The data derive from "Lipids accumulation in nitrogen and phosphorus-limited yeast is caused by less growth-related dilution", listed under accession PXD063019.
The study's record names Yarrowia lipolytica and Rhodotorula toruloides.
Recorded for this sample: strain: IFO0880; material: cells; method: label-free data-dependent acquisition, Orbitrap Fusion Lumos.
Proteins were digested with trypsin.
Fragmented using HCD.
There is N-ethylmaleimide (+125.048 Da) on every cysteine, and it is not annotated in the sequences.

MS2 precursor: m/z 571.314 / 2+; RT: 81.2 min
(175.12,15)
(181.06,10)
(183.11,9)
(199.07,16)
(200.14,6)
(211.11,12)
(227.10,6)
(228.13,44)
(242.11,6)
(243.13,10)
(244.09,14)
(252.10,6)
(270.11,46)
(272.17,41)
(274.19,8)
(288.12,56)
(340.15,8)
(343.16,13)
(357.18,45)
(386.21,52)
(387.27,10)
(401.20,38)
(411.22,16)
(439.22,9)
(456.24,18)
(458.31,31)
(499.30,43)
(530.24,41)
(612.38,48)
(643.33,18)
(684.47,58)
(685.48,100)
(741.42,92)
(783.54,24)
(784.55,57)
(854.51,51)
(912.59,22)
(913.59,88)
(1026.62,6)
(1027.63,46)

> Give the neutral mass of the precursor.
1140.613 Da, calculated as (m/z − 1.00728) × 2.

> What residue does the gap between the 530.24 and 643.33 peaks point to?
The distance between the peaks is 113.09, which fits the residue mass of leucine or isoleucine (L/I), 113.08.

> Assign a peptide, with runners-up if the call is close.
(+42.01)-SSALELLNPR, probability 0.99

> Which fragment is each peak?
175.12	y1
199.07	b2-18
243.13	internal LE
270.11	b3-18
272.17	y2
288.12	b3
386.21	y3
401.20	b4
499.30	y4
530.24	b5
612.38	y5
643.33	b6
741.42	y6
854.51	y7
Likely also present: INEVLLALVR (2+), giving b2 228.13, y2 274.19, b3 357.18, y3 387.27, b4 456.24, y4 458.31, y6 684.47, y7 783.54, y8 912.59, y9 1026.62